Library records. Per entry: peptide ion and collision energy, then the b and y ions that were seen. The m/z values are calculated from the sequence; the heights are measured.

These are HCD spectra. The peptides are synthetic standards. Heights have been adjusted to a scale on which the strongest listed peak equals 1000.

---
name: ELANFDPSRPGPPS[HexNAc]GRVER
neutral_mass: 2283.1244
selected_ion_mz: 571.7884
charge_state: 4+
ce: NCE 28
mz: [175.119, 243.134, 499.930, 532.281, 570.624, 579.299, 619.646, 627.826, 657.661, 681.340, 719.035, 797.918]
intensity: [30, 100, 20, 1000, 330, 10, 460, 70, 480, 790, 30, 30]
label: ["y1", "b2", "y12+++", "y13+++", "y14+++", "y9++", "y15+++", "y10++", "y16+++", "y17+++", "y18+++", "y13++"]

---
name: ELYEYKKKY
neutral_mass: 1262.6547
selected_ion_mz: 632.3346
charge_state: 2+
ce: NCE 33
mz: [182.081, 243.134, 310.176, 365.218, 406.197, 429.740, 438.271, 511.271, 535.240, 541.798, 566.366, 567.813, 698.303, 729.429, 826.398, 858.472, 954.493, 1021.535, 1082.588, 1134.619]
intensity: [940, 1000, 630, 80, 350, 320, 540, 1000, 130, 930, 470, 390, 280, 720, 380, 690, 640, 760, 750, 400]
label: ["y1", "b2", "y2", "y5++", "b3", "y6++", "y3", "y7++", "b4", "b8++", "y4", "y8++", "b5", "y5", "b6", "y6", "b7", "y7", "b8", "y8"]

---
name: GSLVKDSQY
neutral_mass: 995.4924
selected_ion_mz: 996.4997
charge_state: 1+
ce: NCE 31
mz: [258.145, 357.213, 600.335, 640.294, 687.367, 739.362, 815.426]
intensity: [1000, 610, 932, 1000, 407, 271, 458]
label: ["b3", "b4", "b6", "y5", "b7", "y6", "b8"]

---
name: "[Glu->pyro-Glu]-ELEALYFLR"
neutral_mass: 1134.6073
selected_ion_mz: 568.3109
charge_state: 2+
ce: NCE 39
mz: [175.119, 225.123, 288.203, 354.166, 425.203, 435.271, 598.335, 711.419, 782.456, 911.499]
intensity: [370, 410, 190, 740, 330, 470, 1000, 420, 330, 50]
label: ["y1", "b2", "y2", "b3", "b4", "y3", "y4", "y5", "y6", "y7"]

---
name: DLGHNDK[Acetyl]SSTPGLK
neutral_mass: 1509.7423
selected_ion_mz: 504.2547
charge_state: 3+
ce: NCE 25
mz: [147.113, 207.639, 229.118, 301.679, 317.218, 345.195, 411.691, 414.271, 423.199, 430.248, 455.207, 498.723, 515.319, 537.242, 602.351, 613.312, 641.823, 652.269, 689.383, 698.365, 822.374, 859.488, 909.406, 1088.558]
intensity: [20, 20, 120, 20, 10, 30, 170, 280, 30, 40, 120, 10, 110, 30, 320, 10, 1000, 90, 530, 20, 100, 10, 40, 40]
label: ["y1", "y4++", "b2", "y6++", "y3", "y7++", "b7++", "y4", "b4", "y8++", "b8++", "b9++", "y5", "b5", "y6", "y11++", "y12++", "b6", "y7", "y13++", "b7", "y8", "b8", "y10"]

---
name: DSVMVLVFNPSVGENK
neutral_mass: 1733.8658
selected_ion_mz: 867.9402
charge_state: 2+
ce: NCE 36
mz: [147.113, 203.066, 261.156, 302.135, 390.198, 433.175, 447.220, 532.244, 546.288, 633.320, 645.328, 730.373, 844.416, 991.484, 1090.553, 1203.637, 1302.705]
intensity: [69, 103, 253, 816, 46, 517, 552, 253, 287, 103, 103, 1000, 241, 299, 184, 161, 34]
label: ["y1", "b2", "y2", "b3", "y3", "b4", "y4", "b5", "y5", "y6", "b6", "y7", "y8", "y9", "y10", "y11", "y12"]

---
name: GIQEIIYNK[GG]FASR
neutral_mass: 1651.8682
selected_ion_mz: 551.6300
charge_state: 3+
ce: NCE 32
mz: [171.113, 175.119, 262.151, 299.171, 333.188, 361.701, 418.722, 428.214, 480.257, 500.254, 541.298, 556.796, 613.338, 722.394, 836.437, 999.501, 1112.585, 1225.669]
intensity: [260, 130, 220, 150, 530, 100, 110, 130, 880, 290, 60, 180, 60, 350, 670, 1000, 450, 170]
label: ["b2", "y1", "y2", "b3", "y3", "y5++", "y6++", "b4", "y4", "y7++", "b5", "y8++", "y9++", "y5", "y6", "y7", "y8", "y9"]

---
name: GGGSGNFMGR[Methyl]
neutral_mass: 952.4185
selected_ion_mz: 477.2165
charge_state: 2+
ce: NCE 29
mz: [115.050, 172.072, 189.135, 246.156, 259.104, 377.197, 524.265, 638.308, 695.329, 782.361, 839.383]
intensity: [80, 170, 230, 410, 70, 710, 1000, 420, 750, 260, 80]
label: ["b2", "b3", "y1", "y2", "b4", "y3", "y4", "y5", "y6", "y7", "y8"]

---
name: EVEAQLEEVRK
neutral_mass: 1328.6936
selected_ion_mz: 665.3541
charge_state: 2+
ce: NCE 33
mz: [147.113, 229.118, 303.214, 358.161, 387.229, 402.282, 429.198, 451.259, 486.777, 531.325, 551.299, 557.257, 600.833, 660.367, 670.341, 773.452, 799.383, 901.510, 972.547, 1101.590, 1183.595]
intensity: [60, 450, 180, 260, 30, 260, 100, 90, 250, 330, 390, 70, 100, 750, 50, 1000, 20, 600, 670, 730, 30]
label: ["y1", "b2", "y2", "b3", "y6++", "y3", "b4", "y7++", "y8++", "y4", "y9++", "b5", "y10++", "y5", "b6", "y6", "b7", "y7", "y8", "y9", "b10"]

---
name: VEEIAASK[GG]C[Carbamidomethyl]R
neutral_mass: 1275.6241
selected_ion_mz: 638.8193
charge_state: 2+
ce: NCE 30
mz: [175.119, 229.118, 335.150, 358.161, 368.182, 403.701, 460.243, 471.245, 524.764, 542.282, 577.287, 589.285, 613.319, 664.320, 735.357, 806.394, 919.478, 1048.520, 1177.563]
intensity: [30, 440, 60, 530, 20, 50, 30, 70, 40, 50, 100, 30, 20, 380, 590, 1000, 300, 330, 40]
label: ["y1", "b2", "y2", "b3", "y5++", "y6++", "y7++", "b4", "y8++", "b5", "y3", "y9++", "b6", "y4", "y5", "y6", "y7", "y8", "y9"]

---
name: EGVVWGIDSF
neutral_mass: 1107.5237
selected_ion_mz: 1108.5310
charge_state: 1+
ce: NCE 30
mz: [166.086, 187.071, 253.118, 286.140, 385.208, 571.287, 628.309, 724.330, 741.393]
intensity: [130, 220, 230, 1000, 380, 270, 420, 530, 190]
label: ["y1", "b2", "y2", "b3", "b4", "b5", "b6", "y6", "b7"]

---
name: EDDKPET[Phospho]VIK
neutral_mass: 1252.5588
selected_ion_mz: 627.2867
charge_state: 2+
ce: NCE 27
mz: [147.113, 260.197, 359.265, 360.104, 488.199, 505.252, 562.765, 766.375, 1009.497]
intensity: [730, 300, 150, 170, 110, 390, 130, 1000, 390]
label: ["y1", "y2", "y3", "b3", "b4", "y8++", "y9++", "y6", "y8"]